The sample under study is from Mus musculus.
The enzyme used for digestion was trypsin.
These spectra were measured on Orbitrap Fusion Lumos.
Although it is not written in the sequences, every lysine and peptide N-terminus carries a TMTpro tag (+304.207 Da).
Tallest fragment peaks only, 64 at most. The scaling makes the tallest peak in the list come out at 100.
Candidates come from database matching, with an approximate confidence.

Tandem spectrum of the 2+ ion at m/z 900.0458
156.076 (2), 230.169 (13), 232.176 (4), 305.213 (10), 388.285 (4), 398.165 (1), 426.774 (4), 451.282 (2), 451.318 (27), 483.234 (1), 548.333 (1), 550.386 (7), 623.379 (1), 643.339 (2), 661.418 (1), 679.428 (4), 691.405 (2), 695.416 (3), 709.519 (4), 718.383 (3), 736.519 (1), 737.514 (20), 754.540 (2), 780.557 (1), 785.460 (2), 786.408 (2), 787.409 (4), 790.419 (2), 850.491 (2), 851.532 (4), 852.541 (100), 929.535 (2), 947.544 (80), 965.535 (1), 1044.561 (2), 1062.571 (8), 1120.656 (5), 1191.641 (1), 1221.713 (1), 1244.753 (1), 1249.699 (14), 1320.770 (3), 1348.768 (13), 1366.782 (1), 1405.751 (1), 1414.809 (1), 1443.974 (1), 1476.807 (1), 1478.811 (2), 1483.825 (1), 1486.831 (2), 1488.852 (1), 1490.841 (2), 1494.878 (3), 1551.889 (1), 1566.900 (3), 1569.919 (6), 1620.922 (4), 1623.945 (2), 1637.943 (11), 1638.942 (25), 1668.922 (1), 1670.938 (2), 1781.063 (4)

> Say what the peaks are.
y1 +K 451.318 | y2 +V 550.386 | y3 +E 679.428 | y5 +GN 850.491 | y6 +P 947.544 | y7 +D 1062.571 | b1 +K 737.514 | b2 +D 852.541 | b5 +PGN 1120.656 | b6 +E 1249.699 | b7 +V 1348.768 | y3-H2O 661.418 | y6-H2O 929.535 | y7-H2O 1044.561 | a1 709.519 | a7 1320.770 | internal PGNE 398.165 | intact tag 305.213

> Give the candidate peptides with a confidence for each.
KDPGNEVK (0.99)

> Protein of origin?
Enoyl-CoA delta isomerase 2 (Eci2, Q9WUR2), residues 53 to 60.